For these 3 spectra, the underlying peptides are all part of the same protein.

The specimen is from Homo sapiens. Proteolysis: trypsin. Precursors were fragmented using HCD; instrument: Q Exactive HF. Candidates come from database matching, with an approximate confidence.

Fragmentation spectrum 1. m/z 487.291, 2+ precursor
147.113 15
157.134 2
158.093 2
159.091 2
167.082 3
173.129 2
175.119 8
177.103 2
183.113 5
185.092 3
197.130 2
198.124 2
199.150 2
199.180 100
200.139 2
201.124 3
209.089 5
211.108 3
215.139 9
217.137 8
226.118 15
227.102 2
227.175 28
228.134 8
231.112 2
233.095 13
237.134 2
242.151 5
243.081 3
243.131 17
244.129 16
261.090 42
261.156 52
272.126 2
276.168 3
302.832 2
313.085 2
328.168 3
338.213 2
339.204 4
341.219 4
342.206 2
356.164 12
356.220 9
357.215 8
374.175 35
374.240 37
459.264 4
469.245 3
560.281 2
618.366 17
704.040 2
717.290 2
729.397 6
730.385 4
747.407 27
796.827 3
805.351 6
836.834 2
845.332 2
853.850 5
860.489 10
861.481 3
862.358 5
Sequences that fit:
1. LLEMILNK	very high
Interpreted peaks:
m/z 199.180: a2
m/z 261.156: y2
m/z 261.090: EM internal
m/z 374.240: y3
m/z 374.175: LEM internal
m/z 227.175: b2
m/z 747.407: y6
m/z 618.366: y5
m/z 244.129: y2-NH3
m/z 147.113: y1
m/z 233.095: EM-CO internal
m/z 356.164: LEM-H2O internal
m/z 860.489: y7
m/z 356.220: b3
m/z 228.134: LN internal
m/z 357.215: y3-NH3
m/z 729.397: y6-H2O
m/z 341.219: ILN internal
m/z 730.385: y6-NH3
m/z 469.245: b4-H2O
m/z 243.081: EM-H2O internal
m/z 200.139: LN-CO internal

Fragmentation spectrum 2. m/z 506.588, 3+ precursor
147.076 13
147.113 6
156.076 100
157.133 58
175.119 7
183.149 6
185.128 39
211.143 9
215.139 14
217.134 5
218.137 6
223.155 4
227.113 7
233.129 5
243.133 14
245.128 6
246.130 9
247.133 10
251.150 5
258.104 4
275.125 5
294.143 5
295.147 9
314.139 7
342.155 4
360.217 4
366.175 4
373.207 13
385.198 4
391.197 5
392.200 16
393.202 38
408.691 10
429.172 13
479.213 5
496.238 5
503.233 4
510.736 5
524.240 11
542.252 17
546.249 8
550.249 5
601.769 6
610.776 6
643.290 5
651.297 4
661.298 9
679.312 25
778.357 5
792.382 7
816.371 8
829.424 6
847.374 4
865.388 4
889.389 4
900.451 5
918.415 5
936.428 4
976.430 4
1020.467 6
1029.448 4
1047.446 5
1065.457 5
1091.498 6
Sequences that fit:
1. LAIEAGFHHIDSAH	very high
Interpreted peaks:
m/z 156.076: y1
m/z 157.133: a2
m/z 185.128: b2
m/z 679.312: y6
m/z 542.252: y5
m/z 215.139: IE-CO internal
m/z 243.133: IE internal
m/z 429.172: y4
m/z 524.240: y5-H2O
m/z 408.691: y7++
m/z 661.298: y6-H2O
m/z 546.249: y10++
m/z 816.371: y7
m/z 227.113: y2
m/z 1091.498: y10
m/z 601.769: y11-H2O++
m/z 610.776: y11++
m/z 1020.467: y9
m/z 275.125: HH internal
m/z 510.736: y9++
m/z 251.150: HI internal
m/z 479.213: GFHH internal
m/z 503.233: HHID internal
m/z 342.155: GFH internal
m/z 366.175: HID internal
m/z 223.155: HI-CO internal

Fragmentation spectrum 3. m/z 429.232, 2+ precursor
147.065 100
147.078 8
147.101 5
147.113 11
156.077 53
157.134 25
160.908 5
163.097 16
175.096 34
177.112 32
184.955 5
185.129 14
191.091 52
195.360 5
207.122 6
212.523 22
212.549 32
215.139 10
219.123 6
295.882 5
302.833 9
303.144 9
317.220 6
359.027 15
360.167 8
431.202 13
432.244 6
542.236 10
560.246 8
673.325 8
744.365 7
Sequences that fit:
1. LAIEAGFH	high
Interpreted peaks:
m/z 156.077: y1
m/z 157.134: a2
m/z 185.129: b2
m/z 431.202: y4
m/z 542.236: y5-H2O
m/z 303.144: y2
m/z 673.325: y6
m/z 360.167: y3
m/z 560.246: y5
m/z 744.365: y7

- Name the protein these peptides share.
  Aldo-keto reductase family 1 member C2 (AKR1C2, P52895).

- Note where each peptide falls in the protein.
  LAIEAGFH (40-47), LAIEAGFHHIDSAH (40-53), LLEMILNK (172-179).

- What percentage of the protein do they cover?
  Covered residues: 22/323 (7%).